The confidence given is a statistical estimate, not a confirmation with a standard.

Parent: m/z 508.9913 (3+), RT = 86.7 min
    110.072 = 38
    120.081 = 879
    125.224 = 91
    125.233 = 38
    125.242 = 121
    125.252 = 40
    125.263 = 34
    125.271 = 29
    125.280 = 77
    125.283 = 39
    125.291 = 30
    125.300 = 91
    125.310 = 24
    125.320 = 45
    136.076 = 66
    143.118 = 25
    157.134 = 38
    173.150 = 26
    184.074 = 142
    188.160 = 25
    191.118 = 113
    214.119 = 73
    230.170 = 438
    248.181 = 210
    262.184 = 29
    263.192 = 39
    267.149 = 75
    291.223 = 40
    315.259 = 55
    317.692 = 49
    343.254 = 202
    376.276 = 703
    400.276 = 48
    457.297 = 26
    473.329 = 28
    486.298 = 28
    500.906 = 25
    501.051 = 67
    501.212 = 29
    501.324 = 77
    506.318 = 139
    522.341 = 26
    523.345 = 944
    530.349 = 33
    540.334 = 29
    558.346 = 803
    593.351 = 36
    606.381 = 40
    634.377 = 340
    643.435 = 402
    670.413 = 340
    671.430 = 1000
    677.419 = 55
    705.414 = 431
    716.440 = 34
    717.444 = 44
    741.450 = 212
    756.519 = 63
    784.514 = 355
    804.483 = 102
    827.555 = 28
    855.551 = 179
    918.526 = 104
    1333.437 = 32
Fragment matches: 376.28 is y1 +K(tmt) | 523.35 is y2 +F | 670.41 is y3 +F | 741.45 is y4 +A | 343.25 is b1 +(tmt)-L | 400.28 is b2 +G | 501.32 is b3 +T | 558.35 is b4 +G | 671.43 is b5 +L | 784.51 is b6 +L | 855.55 is b7 +A | 506.32 is y2-NH3 | 540.33 is b4-H2O | 315.26 is a1 | 473.33 is a3 | 530.35 is a4 | 643.44 is a5 | 756.52 is a6 | 827.56 is a7 | 120.08 is Imm-F | 230.17 is whole tag
Hits: {"(tmt)-LGTGLLAFFK(tmt)": 0.99}
Modified residues: a TMT 6/10/11-plex tag on the N-terminus and a TMT 6/10/11-plex tag on K10 | Calculated monoisotopic mass: 1523.9481 Da | Error: +2.6 ppm | Share of listed intensity explained: 69% | Backbone bonds with an ion: 9 of 9 | Observed mass: 1523.952 Da

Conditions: Biological source: Gadus morhua. Liver lysed in urea, trypsin digested, TMT 10-plex labelled, high-pH reversed-phase fractionated into 8 fractions, 2-hour nano-LC gradient, Q Exactive HF. Conditions of this sample: material: liver. The digest was prepared with trypsin. Peptide fragmentation: HCD.